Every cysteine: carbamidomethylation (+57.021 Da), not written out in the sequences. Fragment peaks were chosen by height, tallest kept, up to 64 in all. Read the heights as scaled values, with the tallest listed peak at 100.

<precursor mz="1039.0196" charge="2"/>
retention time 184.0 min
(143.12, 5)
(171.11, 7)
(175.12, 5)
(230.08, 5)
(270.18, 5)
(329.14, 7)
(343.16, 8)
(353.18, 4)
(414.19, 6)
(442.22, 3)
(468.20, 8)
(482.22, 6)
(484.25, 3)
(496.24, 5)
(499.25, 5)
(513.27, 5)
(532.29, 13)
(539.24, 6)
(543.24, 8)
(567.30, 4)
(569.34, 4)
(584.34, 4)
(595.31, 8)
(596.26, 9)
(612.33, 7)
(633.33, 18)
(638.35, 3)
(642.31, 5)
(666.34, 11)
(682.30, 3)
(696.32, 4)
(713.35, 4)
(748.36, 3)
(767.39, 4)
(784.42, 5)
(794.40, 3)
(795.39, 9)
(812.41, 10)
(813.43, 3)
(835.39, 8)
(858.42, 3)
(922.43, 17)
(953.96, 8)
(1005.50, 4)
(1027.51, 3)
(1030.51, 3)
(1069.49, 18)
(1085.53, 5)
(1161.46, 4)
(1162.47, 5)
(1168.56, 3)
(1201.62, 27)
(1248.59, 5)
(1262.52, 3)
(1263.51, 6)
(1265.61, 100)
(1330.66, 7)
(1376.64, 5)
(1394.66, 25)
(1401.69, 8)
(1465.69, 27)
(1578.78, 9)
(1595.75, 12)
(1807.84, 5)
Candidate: GIVN[+0.9840]NLAEPVFSSDTPM[+15.9949]IR
Confidence in the match: moderate
Close rivals: GIVNN[+0.9840]LAEPVFSSDTPM[+15.9949]IR [very low]
Same sequence; the site is what is uncertain.
Observed mass: 2076.025 Da
Ion assignments (best match): a(2) = 143.12; b(2) = 171.11; y(1) = 175.12; int N[+0.9840]N = 230.08; b(3) = 270.18; int VN[+0.9840]N = 329.14; int N[+0.9840]NL = 343.16; b(5)-NH3 = 482.22; b(5) = 499.25; y(4) = 532.29; y(5)-CH4SO = 569.34; b(6)-NH3 = 595.31; b(6) = 612.33; y(5) = 633.33; b(7)-NH3 = 666.34; y(6) = 748.36; a(8) = 784.42; b(8)-H2O = 794.40; b(8)-NH3 = 795.39; b(8) = 812.41; y(7) = 835.39; y(8)-CH4SO = 858.42; y(8) = 922.43; y(17)++ = 953.96; y(9)-CH4SO = 1005.50; y(9) = 1069.49; y(10) = 1168.56; y(11)-CH4SO = 1201.62; y(11)-NH3 = 1248.59; y(11) = 1265.61; y(12)-CH4SO = 1330.66; y(12)-H2O = 1376.64; y(12) = 1394.66; y(13)-CH4SO = 1401.69; y(13) = 1465.69; y(14) = 1578.78; y(16) = 1807.84

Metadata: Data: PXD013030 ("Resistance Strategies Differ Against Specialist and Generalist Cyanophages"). The sample: organism: Synechococcus; treatment: cyanophage infection. Enzymatic digestion was performed using trypsin. Setup: Q Exactive, HCD.